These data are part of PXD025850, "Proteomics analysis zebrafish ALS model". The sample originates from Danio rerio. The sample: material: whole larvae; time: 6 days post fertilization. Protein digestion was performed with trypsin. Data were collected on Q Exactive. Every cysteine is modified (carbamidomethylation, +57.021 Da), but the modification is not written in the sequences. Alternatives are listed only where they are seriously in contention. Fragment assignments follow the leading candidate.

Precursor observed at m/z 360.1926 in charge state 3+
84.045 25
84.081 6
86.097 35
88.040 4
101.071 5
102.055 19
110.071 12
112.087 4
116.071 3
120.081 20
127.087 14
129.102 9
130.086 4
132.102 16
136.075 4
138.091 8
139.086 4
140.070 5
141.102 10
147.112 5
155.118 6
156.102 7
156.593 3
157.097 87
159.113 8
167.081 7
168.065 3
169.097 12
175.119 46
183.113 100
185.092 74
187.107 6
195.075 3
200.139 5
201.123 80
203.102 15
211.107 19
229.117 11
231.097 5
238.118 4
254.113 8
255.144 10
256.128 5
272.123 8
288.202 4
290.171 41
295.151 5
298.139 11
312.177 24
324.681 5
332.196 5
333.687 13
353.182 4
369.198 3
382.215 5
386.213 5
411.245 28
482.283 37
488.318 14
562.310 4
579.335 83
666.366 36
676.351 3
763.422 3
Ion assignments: 175.119 y1; 312.177 y2; 156.593 y2++; 411.245 y3; 482.283 y4; 579.335 y5; 290.171 y5++; 666.366 y6; 333.687 y6++; 763.422 y7; 382.215 y7++; 255.144 y7+++; 229.117 b2; 295.151 y2-NH3; 562.310 y5-NH3; 324.681 y6-H2O++; 211.107 b2-H2O; 298.139 b3-H2O; 102.055 a1; 201.123 a2; 141.102 int PA-CO; 157.097 int SP-CO; 159.113 int VS-CO; 167.081 int SP-H2O; 169.097 int PA; 185.092 int SP; 187.107 int VS; 238.118 int SPA-H2O; 254.113 int SPS-H2O; 256.128 int SPA; 272.123 int SPS; 353.182 int PSPA; 84.045 imm. E-H2O; 110.071 imm. H; 112.087 imm. R-NH3
Top hit: EVSPSPAVHR (confidence 0.99)
Modifications: none; Molecular formula: C46H75N15O15; Bond coverage: 8 of 9; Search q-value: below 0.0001; Species: Danio rerio; Order taken from the database: E1-V2